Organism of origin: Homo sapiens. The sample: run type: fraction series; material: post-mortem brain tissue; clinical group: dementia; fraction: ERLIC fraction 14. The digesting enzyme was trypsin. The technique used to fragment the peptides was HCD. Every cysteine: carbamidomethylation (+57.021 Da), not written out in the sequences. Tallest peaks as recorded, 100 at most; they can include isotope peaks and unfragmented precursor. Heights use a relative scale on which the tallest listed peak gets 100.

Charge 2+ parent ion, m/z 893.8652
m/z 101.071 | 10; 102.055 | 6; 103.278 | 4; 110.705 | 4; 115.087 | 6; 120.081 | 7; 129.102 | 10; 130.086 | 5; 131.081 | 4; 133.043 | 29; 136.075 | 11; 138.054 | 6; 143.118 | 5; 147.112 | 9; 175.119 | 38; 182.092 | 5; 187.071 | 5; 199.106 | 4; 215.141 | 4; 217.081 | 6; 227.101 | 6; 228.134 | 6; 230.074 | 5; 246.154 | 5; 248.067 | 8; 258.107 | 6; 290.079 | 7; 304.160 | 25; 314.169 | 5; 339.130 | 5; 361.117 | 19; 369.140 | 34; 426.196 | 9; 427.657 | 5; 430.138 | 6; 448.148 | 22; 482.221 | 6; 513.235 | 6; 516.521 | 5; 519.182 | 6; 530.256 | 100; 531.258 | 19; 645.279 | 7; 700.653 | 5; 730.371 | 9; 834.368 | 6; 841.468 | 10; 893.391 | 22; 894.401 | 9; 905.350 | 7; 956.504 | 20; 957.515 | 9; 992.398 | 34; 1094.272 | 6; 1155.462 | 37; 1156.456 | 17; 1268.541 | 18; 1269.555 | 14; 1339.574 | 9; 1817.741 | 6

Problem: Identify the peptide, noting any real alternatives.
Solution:
1) ASCEALYSEMDPEER (99%)

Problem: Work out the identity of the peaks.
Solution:
102.055,Imm-E
131.081,a2
133.043,Imm-C(cam)
136.075,Imm-Y
175.119,y1
199.106,internal PE-CO
217.081,internal SE
227.101,internal PE
248.067,internal SC
290.079,internal CE
304.160,y2
314.169,internal EAL
361.117,internal CEA
430.138,b4-H2O
448.148,b4
513.235,y4-NH3
519.182,b5
530.256,y4
531.258,y4 isotope
645.279,y5
905.350,y7
992.398,y8
1155.462,y9
1156.456,y9 isotope
1268.541,y10
1269.555,y10 isotope
1339.574,y11

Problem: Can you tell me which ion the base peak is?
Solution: The peak at m/z 530.256 is the ion y4, which here means the last 4 residues (PEER), charge 1+.

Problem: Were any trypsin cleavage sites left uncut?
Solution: It has none.